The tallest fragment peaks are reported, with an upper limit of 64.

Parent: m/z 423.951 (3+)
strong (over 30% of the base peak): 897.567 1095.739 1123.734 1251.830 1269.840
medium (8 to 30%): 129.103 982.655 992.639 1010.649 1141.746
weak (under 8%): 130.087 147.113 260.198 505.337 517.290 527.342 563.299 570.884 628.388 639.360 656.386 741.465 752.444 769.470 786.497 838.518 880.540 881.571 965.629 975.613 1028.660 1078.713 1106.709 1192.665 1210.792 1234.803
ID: RTLRELKILK
Confidence: 0.99
Modified residues: none | Monoisotopic mass: 1268.8292 Da | Bonds covered: 6 of 9 | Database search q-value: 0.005 | Observed mass: 1268.831 Da | Order not shown by the fragments: R1-R4
Explained peaks: y1-H2O = 129.103 | y1-NH3 = 130.087 | y1 = 147.113 | y2 = 260.198 | b4 = 527.342 | a5 = 628.388 | b5-NH3 = 639.360 | b5 = 656.386 | b6-NH3 = 752.444 | b6 = 769.470 | b7-NH3 = 880.540 | b7 = 897.567 | a8 = 982.655 | b8-H2O = 992.639 | b8 = 1010.649 | a9 = 1095.739 | b9-NH3 = 1106.709 | b9 = 1123.734 | prec = 1269.840

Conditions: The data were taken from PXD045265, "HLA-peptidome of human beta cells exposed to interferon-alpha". Sample origin: Homo sapiens. Sample details: strain: ECN90 beta-cell line; material: pancreatic beta cells; treatment: interferon-alpha; fraction: even HPLC fractions pool. Digestion: none; peptides measured without protease treatment. Analysis was carried out on Q Exactive HF.